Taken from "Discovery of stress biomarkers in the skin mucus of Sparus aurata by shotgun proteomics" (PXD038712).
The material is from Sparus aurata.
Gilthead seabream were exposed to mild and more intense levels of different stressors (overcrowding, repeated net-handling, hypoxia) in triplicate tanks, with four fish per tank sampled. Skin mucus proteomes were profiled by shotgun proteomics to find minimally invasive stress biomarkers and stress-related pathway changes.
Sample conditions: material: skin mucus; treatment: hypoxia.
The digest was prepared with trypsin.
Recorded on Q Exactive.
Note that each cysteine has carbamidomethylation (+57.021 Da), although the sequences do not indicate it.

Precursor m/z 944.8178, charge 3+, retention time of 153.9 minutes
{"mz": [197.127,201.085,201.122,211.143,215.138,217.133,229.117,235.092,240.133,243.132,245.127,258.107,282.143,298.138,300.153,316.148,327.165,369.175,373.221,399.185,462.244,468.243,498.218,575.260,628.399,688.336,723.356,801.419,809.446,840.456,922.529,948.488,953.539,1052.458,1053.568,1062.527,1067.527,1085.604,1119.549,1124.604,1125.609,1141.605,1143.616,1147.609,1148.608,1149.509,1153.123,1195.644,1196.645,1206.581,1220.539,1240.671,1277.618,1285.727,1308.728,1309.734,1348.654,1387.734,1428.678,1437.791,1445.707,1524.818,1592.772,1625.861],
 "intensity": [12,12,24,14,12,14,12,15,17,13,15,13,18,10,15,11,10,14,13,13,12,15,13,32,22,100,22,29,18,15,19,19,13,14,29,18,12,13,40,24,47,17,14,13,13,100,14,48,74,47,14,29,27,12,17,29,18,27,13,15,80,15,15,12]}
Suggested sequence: PFKPLEQLMGVFPAASGNFLPETWR
How sure: secure, 99%
Mods: none
Formula: C134H198N32O34S
Matched intensity: 43%
Cleavages seen: 16 of 24
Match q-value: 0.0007
Source protein: 5'-3' exoribonuclease (XRN2, A0A671WZZ8)
Residues: 603-627
Observed mass: 2831.432 Da
Residues the ladder does not order: P1-F2, P4-Q7, M9-G10, P21-E22, T23-R25
Peak labels: y(5) = 688.336; y(13) = 1445.707; y(10) = 1206.581; y(9) = 1119.549; y(6) = 801.419; b(11) = 1240.671; y(11) = 1277.618; b(12) = 1387.734; y(13)^2 = 723.356; y(7) = 948.488; y(12) = 1348.654; y(8) = 1062.527; b(10) = 1141.605; int(PAA) = 240.133; int(PLEQ) = 468.243; b(7) = 840.456; b(2) = 245.127; y(14) = 1592.772; a(2) = 217.133; y(13)-17 = 1428.678; b(3) = 373.221; b(8) = 953.539; y(3) = 462.244; int(PAAS) = 327.165